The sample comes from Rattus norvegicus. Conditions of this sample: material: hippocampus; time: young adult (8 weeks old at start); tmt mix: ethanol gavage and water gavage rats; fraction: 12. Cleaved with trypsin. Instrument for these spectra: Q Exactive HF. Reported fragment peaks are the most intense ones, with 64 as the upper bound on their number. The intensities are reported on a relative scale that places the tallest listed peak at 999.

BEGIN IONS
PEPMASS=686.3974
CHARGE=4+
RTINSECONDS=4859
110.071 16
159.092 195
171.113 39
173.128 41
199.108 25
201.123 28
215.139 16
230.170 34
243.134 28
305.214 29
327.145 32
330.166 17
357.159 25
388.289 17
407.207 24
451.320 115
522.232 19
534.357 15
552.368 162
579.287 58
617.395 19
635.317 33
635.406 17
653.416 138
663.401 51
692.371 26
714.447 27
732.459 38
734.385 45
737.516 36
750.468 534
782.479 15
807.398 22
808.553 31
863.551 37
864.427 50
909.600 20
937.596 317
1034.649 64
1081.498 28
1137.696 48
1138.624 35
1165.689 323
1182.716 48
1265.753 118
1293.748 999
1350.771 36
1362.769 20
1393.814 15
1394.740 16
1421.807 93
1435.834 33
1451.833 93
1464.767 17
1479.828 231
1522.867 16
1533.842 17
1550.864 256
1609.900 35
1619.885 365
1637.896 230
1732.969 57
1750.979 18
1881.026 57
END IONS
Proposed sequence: [TMTpro]-K[TMTpro]AEPMQWASLELPTTK[TMTpro] [99%]
Modifications: a TMTpro tag on the N-terminus, a TMTpro tag on K1 and a TMTpro tag on K16 | Molecular formula: C106[13C]21H207N23[15N]6O34S | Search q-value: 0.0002 | Precursor neutral mass: 2741.560 Da
Fragment matches:
y1 +K[TMTpro]: 451.320
y2 +T: 552.368
y3 +T: 653.416
y4 +P: 750.468
y5 +L: 863.551
b1 +[TMTpro]-K[TMTpro]: 737.516
b2 +A: 808.553
b3 +E: 937.596
b4 +P: 1034.649
b5 +M: 1165.689
b6 +Q: 1293.748
b7 +W: 1479.828
b8 +A: 1550.864
b9 +S: 1637.896
b10 +L: 1750.979
y2-H2O: 534.357
y3-H2O: 635.406
y4-H2O: 732.459
b8-NH3: 1533.842
b9-H2O: 1619.885
b10-H2O: 1732.969
a3: 909.600
a5: 1137.696
a6: 1265.753
a7: 1451.833
a8: 1522.867
a9: 1609.900
internal PT-CO: 171.113
internal SL-CO: 173.128
internal PT: 199.108
internal SL: 201.123
internal LE-CO: 215.139
internal LE: 243.134
internal SLE: 330.166
internal PMQ: 357.159
Imm-W: 159.092
cleaved tag: 305.214
Another precursor seems to contribute: [TMTpro]-C[Carbamidomethyl]NLDGSELEVIDTMR [z=3] - y3 407.207, y4 522.232, b2 579.287, y5 635.317, b3 692.371, y6 734.385, b4 807.398